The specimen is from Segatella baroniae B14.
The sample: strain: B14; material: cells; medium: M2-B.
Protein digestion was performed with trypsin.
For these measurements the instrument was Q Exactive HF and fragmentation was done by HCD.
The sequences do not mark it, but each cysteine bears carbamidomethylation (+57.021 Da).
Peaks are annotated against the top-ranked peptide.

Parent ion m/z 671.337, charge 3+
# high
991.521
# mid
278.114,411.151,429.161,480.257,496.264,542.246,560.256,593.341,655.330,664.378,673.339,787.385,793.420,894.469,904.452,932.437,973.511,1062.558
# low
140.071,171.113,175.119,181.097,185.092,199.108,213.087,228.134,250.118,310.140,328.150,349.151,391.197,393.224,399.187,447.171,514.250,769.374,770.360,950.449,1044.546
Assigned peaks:
175.12 → y1 +R
393.22 → y3 +AF
480.26 → y4 +S
593.34 → y5 +L
664.38 → y6 +A
793.42 → y7 +E
894.47 → y8 +T
991.52 → y9 +P
496.26 → y9^2+
1062.56 → y10 +A
447.17 → b4
560.26 → b5 +L
673.34 → b6 +L
787.39 → b7 +N
950.45 → b8 +Y
973.51 → y9-H2O
1044.55 → y10-H2O
213.09 → b2-H2O
429.16 → b4-H2O
542.25 → b5-H2O
655.33 → b6-H2O
769.37 → b7-H2O
770.36 → b7-NH3
932.44 → b8-H2O
171.11 → PT-CO internal
181.10 → PT-H2O internal
199.11 → PT internal
228.13 → LN internal
250.12 → NY-CO internal
278.11 → NY internal
310.14 → PTE-H2O internal
328.15 → PTE internal
349.15 → NYA internal
391.20 → LNY internal
399.19 → APTE internal
Best candidate: ETTDLLNYAPTEALSAFR (almost certain)
PTMs: none
Theoretical neutral mass: 2010.9898 Da
Cleavages seen: 13 of 17
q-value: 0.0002
Organism: Segatella baroniae
Residues the ladder does not order: E1-D4, A16-F17